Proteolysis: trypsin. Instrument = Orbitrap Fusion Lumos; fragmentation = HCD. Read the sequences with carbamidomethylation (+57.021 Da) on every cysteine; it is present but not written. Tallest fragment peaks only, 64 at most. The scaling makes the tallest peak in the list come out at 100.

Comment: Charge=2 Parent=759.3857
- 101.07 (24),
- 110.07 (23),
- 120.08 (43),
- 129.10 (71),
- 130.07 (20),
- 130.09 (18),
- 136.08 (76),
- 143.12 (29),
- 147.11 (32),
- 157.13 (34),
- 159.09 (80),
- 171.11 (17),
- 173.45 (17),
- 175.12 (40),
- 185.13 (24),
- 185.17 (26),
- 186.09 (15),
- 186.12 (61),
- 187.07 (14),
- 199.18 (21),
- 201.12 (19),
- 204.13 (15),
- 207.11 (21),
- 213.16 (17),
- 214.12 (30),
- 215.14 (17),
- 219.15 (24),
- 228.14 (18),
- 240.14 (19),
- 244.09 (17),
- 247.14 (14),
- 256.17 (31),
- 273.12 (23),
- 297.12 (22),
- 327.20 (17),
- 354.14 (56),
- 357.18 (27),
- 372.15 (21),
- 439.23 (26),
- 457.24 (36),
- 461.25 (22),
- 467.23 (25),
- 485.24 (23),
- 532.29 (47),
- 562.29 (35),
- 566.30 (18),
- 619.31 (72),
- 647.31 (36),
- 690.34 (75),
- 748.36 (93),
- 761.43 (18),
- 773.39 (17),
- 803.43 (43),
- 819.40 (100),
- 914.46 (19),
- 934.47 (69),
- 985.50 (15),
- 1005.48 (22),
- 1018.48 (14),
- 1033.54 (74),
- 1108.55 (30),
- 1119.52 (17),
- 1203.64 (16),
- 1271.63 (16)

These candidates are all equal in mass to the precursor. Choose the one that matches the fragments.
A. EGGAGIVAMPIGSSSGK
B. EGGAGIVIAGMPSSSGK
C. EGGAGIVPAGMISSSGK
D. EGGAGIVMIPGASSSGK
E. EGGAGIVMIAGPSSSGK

E, namely EGGAGIVMIAGPSSSGK. Matched b and y ions stand at 9 for A, 10 for B, 9 for C, 11 for D and 13 for E.

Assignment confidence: 99%
Assignments:
* 147.11 = y1
* 204.13 = y2
* 562.29 = y6
* 619.31 = y7
* 690.34 = y8
* 803.43 = y9
* 934.47 = y10
* 1033.54 = y11
* 1203.64 = y13
* 187.07 = b2
* 244.09 = b3
* 372.15 = b5
* 485.24 = b6
* 129.10 = y1-H2O
* 130.09 = y1-NH3
* 186.12 = y2-H2O
* 297.12 = b4-H2O
* 354.14 = b5-H2O
* 467.23 = b6-H2O
* 566.30 = b7-H2O
* 457.24 = a6
* 186.09 = GGA internal